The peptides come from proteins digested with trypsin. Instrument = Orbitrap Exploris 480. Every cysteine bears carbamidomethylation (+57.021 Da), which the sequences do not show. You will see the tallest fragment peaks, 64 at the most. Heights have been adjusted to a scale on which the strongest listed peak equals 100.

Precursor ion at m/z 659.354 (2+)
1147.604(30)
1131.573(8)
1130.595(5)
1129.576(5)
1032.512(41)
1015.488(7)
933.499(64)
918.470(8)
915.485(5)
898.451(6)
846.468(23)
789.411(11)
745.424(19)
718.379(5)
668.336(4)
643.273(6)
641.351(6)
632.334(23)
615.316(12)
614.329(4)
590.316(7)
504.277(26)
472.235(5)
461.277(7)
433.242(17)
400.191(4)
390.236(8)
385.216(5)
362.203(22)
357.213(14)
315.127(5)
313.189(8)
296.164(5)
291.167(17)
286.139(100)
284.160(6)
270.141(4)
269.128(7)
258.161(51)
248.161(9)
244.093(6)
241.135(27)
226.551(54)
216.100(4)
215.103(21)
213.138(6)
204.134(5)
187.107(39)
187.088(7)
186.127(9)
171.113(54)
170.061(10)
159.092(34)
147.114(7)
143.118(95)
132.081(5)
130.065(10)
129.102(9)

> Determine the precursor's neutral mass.
1316.693 Da, calculated as (m/z − 1.00728) × 2.

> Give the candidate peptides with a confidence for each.
AVDVSTLQAANTK
Confidence: firm, 99%

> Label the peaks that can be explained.
b3+ 286.139
a2+ 143.118
y9+ 933.499
b2+ 171.113
internal VS 187.107
y11+ 1147.604
y5+ 504.277
y6+ 632.334
y8+ 846.468
y3+ 362.203
internal VD 215.103
y7+ 745.424
y4+ 433.242
a4+ 357.213
y6-NH3+ 615.316
y2+ 248.161
y1-H2O+ 129.102
internal LQA 313.189
y1+ 147.114
y9-H2O+ 915.485
y11-H2O+ 1129.576
b5+ 472.235
b4+ 385.216
y6-H2O+ 614.329
internal NT 216.100

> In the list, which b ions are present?
b2, b3, b4 and b5.